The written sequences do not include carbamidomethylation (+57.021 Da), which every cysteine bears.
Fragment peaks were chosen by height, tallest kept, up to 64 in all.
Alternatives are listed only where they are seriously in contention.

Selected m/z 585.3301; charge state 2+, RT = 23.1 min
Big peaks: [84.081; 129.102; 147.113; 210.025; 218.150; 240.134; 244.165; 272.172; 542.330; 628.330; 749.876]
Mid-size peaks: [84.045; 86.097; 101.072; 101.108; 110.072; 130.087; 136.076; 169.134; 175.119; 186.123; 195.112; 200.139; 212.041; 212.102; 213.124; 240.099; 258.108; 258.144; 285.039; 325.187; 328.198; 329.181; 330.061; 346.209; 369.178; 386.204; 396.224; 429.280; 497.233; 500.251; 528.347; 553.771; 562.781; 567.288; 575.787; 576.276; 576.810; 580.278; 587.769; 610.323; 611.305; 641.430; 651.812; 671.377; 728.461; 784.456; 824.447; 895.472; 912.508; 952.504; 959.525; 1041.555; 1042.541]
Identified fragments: 84.045 -> imm(E-H2O); 84.081 -> imm(K-NH3); 86.097 -> imm(L/I); 101.072 -> imm(Q); 101.108 -> a1; 129.102 -> y1-H2O; 130.087 -> y1-NH3; 147.113 -> y1; 200.139 -> y2-H2O; 218.150 -> y2; 240.134 -> b2-H2O; 258.144 -> b2; 325.187 -> internal-PVQ; 328.198 -> y3-H2O; 329.181 -> y3-NH3; 346.209 -> y3; 369.178 -> b3-NH3; 386.204 -> b3; 396.224 -> internal-PVQA; 542.330 -> y5; 610.323 -> b5-H2O; 611.305 -> b5-NH3; 628.330 -> b5; 671.377 -> y6; 784.456 -> y7; 824.447 -> b7; 912.508 -> y8; 952.504 -> b8; 1041.555 -> y9
Top candidate: KEQLEPVQAK (confidence 0.99)
PTMs: none | Molecular formula: C51H88N14O17 | Monoisotopic mass: 1168.6452 Da | Precursor mass error: +0.4 ppm | Matched intensity: 58% | Cleavages seen: 8 of 9 | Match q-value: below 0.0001 | From protein: Beta,beta-carotene 15,15'-dioxygenase (Bco1, Q9JJS6) | Protein positions: 10-19 | Organism: Mus musculus | Measured neutral mass: 1168.646 Da | Stretches of unproven order: P6-V7

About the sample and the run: Species sampled: Mus musculus. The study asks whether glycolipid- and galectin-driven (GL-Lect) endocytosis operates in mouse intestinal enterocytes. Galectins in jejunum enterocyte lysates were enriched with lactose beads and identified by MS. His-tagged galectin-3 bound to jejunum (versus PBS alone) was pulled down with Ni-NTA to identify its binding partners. Sample details: strain: C57BL/6; material: jejunum enterocytes. The proteins had been digested by trypsin. The data were collected using HCD fragmentation.